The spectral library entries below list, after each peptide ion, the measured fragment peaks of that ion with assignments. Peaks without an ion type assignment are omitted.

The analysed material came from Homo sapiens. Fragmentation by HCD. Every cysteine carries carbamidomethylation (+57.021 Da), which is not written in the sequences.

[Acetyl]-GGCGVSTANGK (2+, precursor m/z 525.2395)
	129.103 = 3 "y1-H2O"
	157.061 = 2 "b2"
	172.072 = 6 "int. NG"
	204.135 = 8 "y2"
	289.097 = 15 "a3"
	301.153 = 2 "y3-NH3"
	317.092 = 4 "b3"
	318.177 = 14 "y3"
	372.189 = 3 "y4-NH3"
	374.115 = 4 "b4"
	389.215 = 8 "y4"
	445.189 = 16 "a5"
	455.173 = 11 "b5-H2O"
	473.180 = 4 "b5"
	490.264 = 13 "y5"
	559.287 = 3 "y6-H2O"
	577.295 = 100 "y6"
	676.363 = 13 "y7"
	733.387 = 42 "y8"
Reliability: 0.99

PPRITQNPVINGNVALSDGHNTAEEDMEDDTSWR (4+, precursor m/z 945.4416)
	110.071 = 34 "H immonium"
	169.133 = 24 "int. PV-CO"
	197.128 = 15 "int. PV"
	212.103 = 10 "int. NP"
	347.205 = 10 "b6++"
	404.227 = 82 "b7++"
	452.754 = 100 "b8++"
	502.287 = 41 "b9++"
	549.276 = 32 "y4"
	558.828 = 14 "b10++"
	664.303 = 35 "y5"
	701.383 = 14 "b13++"
	779.326 = 24 "y6"
	807.446 = 83 "b7"
	908.375 = 11 "y7"
	1003.568 = 43 "b9"
	1039.406 = 30 "y8"
	1104.441 = 9 "y19++"
	1139.951 = 32 "y20++"
	1154.438 = 15 "y9"
	1275.021 = 11 "y23++"
	1275.526 = 27 "y23++ 13C"
	1283.489 = 12 "y10"
	1323.543 = 22 "y24-NH3++"
	1332.046 = 10 "y24++"
	1483.553 = 11 "y12"
Reliability: 0.99

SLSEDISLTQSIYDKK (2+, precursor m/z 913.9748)
	129.103 = 38 "y1-H2O"
	147.113 = 17 "y1"
	173.129 = 67 "a2"
	201.124 = 52 "b2"
	217.082 = 17 "int. SE"
	270.146 = 15 "b3-H2O"
	275.208 = 40 "y2"
	288.155 = 15 "b3"
	332.108 = 80 "int. SED"
	390.234 = 17 "y3"
	514.216 = 21 "b5-H2O"
	532.224 = 38 "b5"
	553.299 = 39 "y4"
	627.299 = 12 "b6-H2O"
	645.304 = 13 "b6"
	753.416 = 14 "y6"
	813.918 = 22 "y14++"
	982.528 = 68 "y8"
	1095.607 = 41 "y9"
	1182.639 = 100 "y10"
	1410.747 = 13 "y12"
Reliability: 0.99

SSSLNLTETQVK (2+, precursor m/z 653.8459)
	130.086 = 5 "y1-NH3"
	147.077 = 11 "a2"
	147.113 = 8 "y1"
	157.061 = 8 "b2-H2O"
	173.129 = 16 "int. SL-CO"
	175.071 = 12 "b2"
	200.138 = 5 "int. LN-CO"
	201.124 = 8 "int. SL"
	228.134 = 9 "int. LN"
	230.113 = 4 "int. TQ"
	244.093 = 44 "b3-H2O"
	246.181 = 8 "y2"
	262.103 = 14 "b3"
	297.154 = 4 "int. SLN-H2O"
	315.165 = 9 "int. SLN"
	329.181 = 11 "int. NLT"
	357.175 = 13 "b4-H2O"
	357.214 = 4 "y3-NH3"
	374.239 = 5 "y3"
	471.220 = 6 "b5-H2O"
	472.203 = 13 "b5-NH3"
	475.287 = 22 "y4"
	489.229 = 4 "b5"
	557.812 = 7 "y10-H2O++"
	558.301 = 23 "y10-NH3++"
	586.313 = 4 "y5-H2O"
	602.312 = 9 "b6"
	604.329 = 26 "y5"
	705.377 = 100 "y6"
	818.461 = 47 "y7"
	914.494 = 7 "y8-H2O"
	915.481 = 14 "y8-NH3"
	932.504 = 83 "y8"
	1028.556 = 4 "y9-NH3"
	1045.590 = 19 "y9"
	1132.618 = 15 "y10"
Reliability: 0.99

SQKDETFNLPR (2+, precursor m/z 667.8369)
	120.081 = 2 "F immonium"
	158.091 = 1 "y1-NH3"
	175.119 = 7 "y1"
	188.102 = 1 "a2"
	198.087 = 2 "b2-H2O"
	199.071 = 7 "b2-NH3"
	216.098 = 31 "b2"
	244.128 = 4 "int. KD"
	255.145 = 10 "y2-NH3"
	272.172 = 27 "y2"
	327.165 = 3 "b3-NH3"
	328.114 = 1 "int. DET-H2O"
	344.192 = 2 "b3"
	346.124 = 2 "int. DET"
	355.162 = 3 "int. KDE-H2O"
	363.166 = 2 "int. TFN"
	373.170 = 2 "int. KDE"
	385.256 = 9 "y3"
	441.206 = 3 "b4-H2O"
	442.195 = 3 "b4-NH3"
	459.218 = 11 "b4"
	499.298 = 13 "y4"
	551.286 = 4 "y9-H2O++"
	551.782 = 8 "y9-NH3++"
	560.292 = 39 "y9++"
	588.261 = 4 "b5"
	615.313 = 7 "y10-H2O++"
	615.810 = 7 "y10-NH3++"
	646.367 = 20 "y5"
	658.833 = 6 "parent-H2O++"
	659.324 = 7 "parent-NH3++"
	689.311 = 3 "b6"
	747.412 = 34 "y6"
	858.446 = 7 "y7-H2O"
	876.455 = 46 "y7"
	973.472 = 4 "y8-H2O"
	974.465 = 5 "y8-NH3"
	991.482 = 100 "y8"
	1063.506 = 2 "b9"
	1102.561 = 5 "y9-NH3"
	1119.578 = 49 "y9"
Reliability: 0.99